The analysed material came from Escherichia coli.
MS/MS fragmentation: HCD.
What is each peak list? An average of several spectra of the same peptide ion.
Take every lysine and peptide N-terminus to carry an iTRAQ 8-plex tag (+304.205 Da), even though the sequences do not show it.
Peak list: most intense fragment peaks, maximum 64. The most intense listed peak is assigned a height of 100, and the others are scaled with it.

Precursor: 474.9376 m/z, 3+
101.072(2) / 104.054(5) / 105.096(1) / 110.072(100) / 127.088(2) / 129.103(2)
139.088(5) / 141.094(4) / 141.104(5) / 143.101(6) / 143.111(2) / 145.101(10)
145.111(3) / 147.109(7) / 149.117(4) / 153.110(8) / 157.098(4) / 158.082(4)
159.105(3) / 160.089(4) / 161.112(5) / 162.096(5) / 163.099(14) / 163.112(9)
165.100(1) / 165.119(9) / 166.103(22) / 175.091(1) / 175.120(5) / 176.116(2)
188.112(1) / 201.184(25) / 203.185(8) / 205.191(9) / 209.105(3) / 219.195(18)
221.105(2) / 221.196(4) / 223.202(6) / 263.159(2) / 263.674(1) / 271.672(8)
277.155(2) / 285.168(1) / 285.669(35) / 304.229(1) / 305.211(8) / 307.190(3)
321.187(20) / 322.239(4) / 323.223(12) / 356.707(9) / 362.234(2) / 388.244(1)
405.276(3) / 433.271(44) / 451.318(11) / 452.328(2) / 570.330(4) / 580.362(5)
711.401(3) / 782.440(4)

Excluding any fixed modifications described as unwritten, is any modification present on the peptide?
No, none to report.

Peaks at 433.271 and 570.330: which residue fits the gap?
The spacing of 137.059 matches histidine (H), whose residue mass is 137.059.

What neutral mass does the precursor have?
Using (m/z − 1.00728) × 3, the mass is 1421.791 Da.

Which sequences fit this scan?
QHAAMEK (prob. 99%)

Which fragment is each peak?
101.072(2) imm. Q / 104.054(5) imm. M / 105.096(1) ? / 110.072(100) imm. H / 127.088(2) ? / 129.103(2) ?
139.088(5) ? / 141.094(4) ? / 141.104(5) ? / 143.101(6) ? / 143.111(2) ? / 145.101(10) ?
145.111(3) ? / 147.109(7) ? / 149.117(4) ? / 153.110(8) ? / 157.098(4) ? / 158.082(4) ?
159.105(3) ? / 160.089(4) ? / 161.112(5) ? / 162.096(5) ? / 163.099(14) ? / 163.112(9) ?
165.100(1) ? / 165.119(9) ? / 166.103(22) ? / 175.091(1) ? / 175.120(5) ? / 176.116(2) ?
188.112(1) ? / 201.184(25) ? / 203.185(8) ? / 205.191(9) ? / 209.105(3) int(HA) / 219.195(18) ?
221.105(2) ? / 221.196(4) ? / 223.202(6) ? / 263.159(2) ? / 263.674(1) ? / 271.672(8) ?
277.155(2) b(2)-NH3++ / 285.168(1) y(5)+++ / 285.669(35) b(2)++ / 304.229(1) ? / 305.211(8) whole tag / 307.190(3) ?
321.187(20) b(3)++ / 322.239(4) ? / 323.223(12) ? / 356.707(9) b(4)++ / 362.234(2) ? / 388.244(1) ?
405.276(3) a(1) / 433.271(44) b(1) / 451.318(11) y(1) / 452.328(2) y(1) isotope / 570.330(4) b(2) / 580.362(5) y(2)
711.401(3) y(3) / 782.440(4) y(4)